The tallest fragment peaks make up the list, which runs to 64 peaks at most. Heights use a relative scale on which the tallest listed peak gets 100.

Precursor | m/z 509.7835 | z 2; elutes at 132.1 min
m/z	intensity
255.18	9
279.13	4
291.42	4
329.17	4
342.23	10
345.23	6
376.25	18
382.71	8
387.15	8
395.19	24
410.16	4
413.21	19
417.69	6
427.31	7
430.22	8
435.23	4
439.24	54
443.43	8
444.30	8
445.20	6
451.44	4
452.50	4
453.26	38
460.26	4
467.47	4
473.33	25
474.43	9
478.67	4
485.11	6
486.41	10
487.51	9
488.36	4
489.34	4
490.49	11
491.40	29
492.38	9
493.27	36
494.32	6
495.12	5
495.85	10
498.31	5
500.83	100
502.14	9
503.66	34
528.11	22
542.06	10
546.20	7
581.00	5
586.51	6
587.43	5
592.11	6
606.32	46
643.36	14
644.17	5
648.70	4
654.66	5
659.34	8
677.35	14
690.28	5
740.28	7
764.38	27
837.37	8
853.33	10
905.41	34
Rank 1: (+42.01)-VLSADDK(+229.16)
Match probability: 99%
Modified residues: acetylation on the N-terminus and a TMT 6/10/11-plex tag on K7 | Formula: C41[13C]4H76N9[15N]O16 | Calculated monoisotopic mass: 1017.5545 Da | Mass error: -2.0 ppm | Observed mass: 1017.552 Da
Matched peaks: 500.83 parent-H2O 2+; 439.24 y6 2+; 606.32 y3; 491.40 y2; 764.38 y5; 473.33 y2-H2O; 395.19 b4-H2O; 528.11 b5; 413.21 b4; 376.25 y1; 677.35 y4; 643.36 b6; 342.23 b3; 474.43 y2-H2O isotope; 255.18 b2; 492.38 y2 isotope; 382.71 y5 2+; 659.34 y4-H2O; 644.17 b6 isotope

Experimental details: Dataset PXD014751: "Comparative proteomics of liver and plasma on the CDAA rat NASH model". Organism of origin: Rattus norvegicus. Conditions of this sample: strain: Han Wistar (RjHan:WI); time: 12 weeks on diet; diet: CDAA and CSAA animals mixed in one TMT plex. Proteins were digested with trypsin. Which instrument and fragmentation? Orbitrap Fusion Lumos and CID. The fragment scans are low resolution (about ±0.5 m/z).